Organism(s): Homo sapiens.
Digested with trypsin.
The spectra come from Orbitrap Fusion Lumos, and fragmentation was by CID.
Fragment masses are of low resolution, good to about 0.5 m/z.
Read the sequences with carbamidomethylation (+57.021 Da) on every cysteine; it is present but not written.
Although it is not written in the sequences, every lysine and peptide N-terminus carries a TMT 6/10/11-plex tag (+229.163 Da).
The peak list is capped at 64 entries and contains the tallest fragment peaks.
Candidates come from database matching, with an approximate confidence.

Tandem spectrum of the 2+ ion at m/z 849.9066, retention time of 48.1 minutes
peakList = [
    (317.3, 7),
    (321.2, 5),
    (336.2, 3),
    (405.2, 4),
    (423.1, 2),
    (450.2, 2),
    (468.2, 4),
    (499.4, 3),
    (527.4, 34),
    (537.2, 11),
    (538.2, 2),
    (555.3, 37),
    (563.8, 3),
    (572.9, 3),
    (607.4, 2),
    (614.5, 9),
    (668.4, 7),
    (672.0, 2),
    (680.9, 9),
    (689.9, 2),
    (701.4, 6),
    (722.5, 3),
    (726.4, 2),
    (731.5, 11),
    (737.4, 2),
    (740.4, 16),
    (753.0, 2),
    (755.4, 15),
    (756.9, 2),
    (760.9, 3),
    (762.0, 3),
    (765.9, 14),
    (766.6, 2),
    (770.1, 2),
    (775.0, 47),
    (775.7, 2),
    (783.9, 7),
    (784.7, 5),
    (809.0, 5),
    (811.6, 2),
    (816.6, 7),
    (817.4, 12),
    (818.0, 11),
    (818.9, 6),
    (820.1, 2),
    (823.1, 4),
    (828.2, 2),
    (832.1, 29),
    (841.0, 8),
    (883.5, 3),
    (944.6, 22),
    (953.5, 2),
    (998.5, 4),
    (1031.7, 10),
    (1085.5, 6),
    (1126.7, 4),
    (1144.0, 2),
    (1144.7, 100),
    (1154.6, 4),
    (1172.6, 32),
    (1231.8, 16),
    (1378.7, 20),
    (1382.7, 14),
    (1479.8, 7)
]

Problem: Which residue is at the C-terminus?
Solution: N = asparagine.

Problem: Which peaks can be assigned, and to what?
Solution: 321.2 is y3 | 468.2 is y4 | 555.3 is y5 | 668.4 is y6 | 755.4 is y7 | 883.5 is y8 | 998.5 is y9 | 1085.5 is y10 | 1172.6 is y11 | 1382.7 is y13 | 317.3 is b1 | 527.4 is b3 | 614.5 is b4 | 701.4 is b5 | 816.6 is b6 | 944.6 is b7 | 1031.7 is b8 | 1144.7 is b9 | 1231.8 is b10 | 1378.7 is b11 | 1479.8 is b12 | 450.2 is y4-H2O | 537.2 is y5-H2O | 737.4 is y7-H2O | 1154.6 is y11-H2O | 1126.7 is b9-H2O | 499.4 is a3 | 841.0 is precursor-H2O²⁺

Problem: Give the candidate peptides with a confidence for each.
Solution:
- SPISSDQSLSM(+15.99)TSN (99%)

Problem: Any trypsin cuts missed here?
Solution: None.

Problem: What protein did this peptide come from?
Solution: Mediator of RNA polymerase II transcription subunit 1 (MED1, Q15648), residues 1536 to 1549.

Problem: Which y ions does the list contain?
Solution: y3, y4, y5, y6, y7, y8, y9, y10, y11 and y13.

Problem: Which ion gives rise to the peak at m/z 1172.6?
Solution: You are looking at y11 at m/z 1172.6, which corresponds to the last 11 residues (SSDQSLSMTSN), charge 1+.